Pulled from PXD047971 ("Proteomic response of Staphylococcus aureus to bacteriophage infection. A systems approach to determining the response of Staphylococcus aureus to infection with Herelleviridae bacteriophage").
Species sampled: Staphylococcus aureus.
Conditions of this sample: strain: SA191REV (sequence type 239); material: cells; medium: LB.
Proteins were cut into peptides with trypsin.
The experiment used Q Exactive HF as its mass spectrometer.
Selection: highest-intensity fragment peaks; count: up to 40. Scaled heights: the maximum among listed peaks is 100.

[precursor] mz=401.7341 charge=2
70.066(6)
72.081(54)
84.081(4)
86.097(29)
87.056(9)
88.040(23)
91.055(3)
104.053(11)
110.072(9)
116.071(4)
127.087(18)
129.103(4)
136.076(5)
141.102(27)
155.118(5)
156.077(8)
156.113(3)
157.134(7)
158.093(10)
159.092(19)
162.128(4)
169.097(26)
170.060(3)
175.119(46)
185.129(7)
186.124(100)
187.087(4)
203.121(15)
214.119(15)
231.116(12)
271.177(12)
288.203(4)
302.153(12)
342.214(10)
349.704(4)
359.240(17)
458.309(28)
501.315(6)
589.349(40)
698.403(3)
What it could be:
- NVMVALR (secure)
Calculated monoisotopic mass: 801.4531 Da | Precursor error: +0.7 ppm | Matched intensity: 70% | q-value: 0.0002 | Precursor neutral mass: 801.454 Da
Peak labels:
70.066(6) [unassigned]
72.081(54) [immonium V]
84.081(4) [unassigned]
86.097(29) [immonium L/I]
87.056(9) [a1]
88.040(23) [unassigned]
91.055(3) [unassigned]
104.053(11) [immonium M]
110.072(9) [unassigned]
116.071(4) [unassigned]
127.087(18) [unassigned]
129.103(4) [unassigned]
136.076(5) [unassigned]
141.102(27) [unassigned]
155.118(5) [unassigned]
156.077(8) [unassigned]
156.113(3) [unassigned]
157.134(7) [internal-AL-CO]
158.093(10) [y1-NH3]
159.092(19) [unassigned]
162.128(4) [unassigned]
169.097(26) [unassigned]
170.060(3) [unassigned]
175.119(46) [y1]
185.129(7) [internal-AL]
186.124(100) [a2]
187.087(4) [unassigned]
203.121(15) [internal-VM-CO]
214.119(15) [b2]
231.116(12) [internal-VM]
271.177(12) [y2-NH3]
288.203(4) [y2]
302.153(12) [internal-MVA]
342.214(10) [y3-NH3]
349.704(4) [unassigned]
359.240(17) [y3]
458.309(28) [y4]
501.315(6) [unassigned]
589.349(40) [y5]
698.403(3) [unassigned]